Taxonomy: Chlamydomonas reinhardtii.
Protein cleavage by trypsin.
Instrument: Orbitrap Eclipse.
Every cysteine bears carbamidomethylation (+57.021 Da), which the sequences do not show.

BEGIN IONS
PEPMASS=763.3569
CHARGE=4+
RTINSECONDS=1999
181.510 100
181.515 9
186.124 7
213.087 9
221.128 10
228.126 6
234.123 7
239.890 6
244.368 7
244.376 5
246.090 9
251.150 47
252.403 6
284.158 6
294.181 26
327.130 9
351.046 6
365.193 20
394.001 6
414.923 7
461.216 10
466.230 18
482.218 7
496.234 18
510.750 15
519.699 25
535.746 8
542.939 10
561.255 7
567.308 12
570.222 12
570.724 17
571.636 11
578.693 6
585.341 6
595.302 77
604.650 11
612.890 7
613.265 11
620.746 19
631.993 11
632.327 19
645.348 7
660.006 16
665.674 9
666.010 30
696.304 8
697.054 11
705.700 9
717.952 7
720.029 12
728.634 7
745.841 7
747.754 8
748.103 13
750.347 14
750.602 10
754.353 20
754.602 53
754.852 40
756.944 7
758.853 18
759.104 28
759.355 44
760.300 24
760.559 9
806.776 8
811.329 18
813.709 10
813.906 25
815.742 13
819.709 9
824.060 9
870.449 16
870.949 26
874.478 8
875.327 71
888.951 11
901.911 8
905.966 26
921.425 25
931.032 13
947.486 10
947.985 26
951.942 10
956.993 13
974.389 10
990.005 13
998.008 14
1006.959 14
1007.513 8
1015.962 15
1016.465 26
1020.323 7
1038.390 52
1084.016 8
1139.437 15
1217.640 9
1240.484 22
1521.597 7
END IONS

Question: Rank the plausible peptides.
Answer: LHNMVPDNVEVIHQIATTYDM[+15.9949]M[+15.9949]GDFK (99%)

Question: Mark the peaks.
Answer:
m/z 213.087: internal PD
m/z 246.090: internal NM
m/z 251.150: b2
m/z 294.181: y2
m/z 327.130: internal PDN
m/z 365.193: b3
m/z 461.216: b8^2
m/z 466.230: y4
m/z 482.218: internal HNMV
m/z 496.234: b4
m/z 510.750: b9^2
m/z 519.699: y8^2
m/z 542.939: b14^3
m/z 567.308: a5
m/z 570.222: y9^2
m/z 595.302: b5
m/z 613.265: y5
m/z 620.746: y10^2
m/z 696.304: y6-CH4SO
m/z 758.853: precursor-H2O^4
m/z 759.104: precursor-NH3^4
m/z 759.355: precursor-NH3^4 M+1
m/z 760.300: y6
m/z 811.329: y7-CH4SO
m/z 813.906: b14^2
m/z 870.449: b15^2
m/z 870.949: b15^2 M+1
m/z 875.327: y7
m/z 901.911: y15^2
m/z 905.966: b16^2
m/z 921.425: b8
m/z 947.486: b17-H2O^2
m/z 947.985: b17-NH3^2
m/z 974.389: y8-CH4SO
m/z 998.008: b18-H2O^2
m/z 1006.959: y17-H2O^2
m/z 1015.962: y17^2
m/z 1016.465: y17^2 M+1
m/z 1038.390: y8
m/z 1139.437: y9
m/z 1240.484: y10

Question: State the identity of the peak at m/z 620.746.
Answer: The peak at m/z 620.746 is y10^2: the last 10 residues (TTYDMMGDFK), charge 2+.

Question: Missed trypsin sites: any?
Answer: No site was missed.

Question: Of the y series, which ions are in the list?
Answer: y2, y4, y5, y6, y7, y8, y9, y10, y15 and y17.

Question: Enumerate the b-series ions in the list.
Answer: b2, b3, b4, b5, b8, b9, b14, b15 and b16.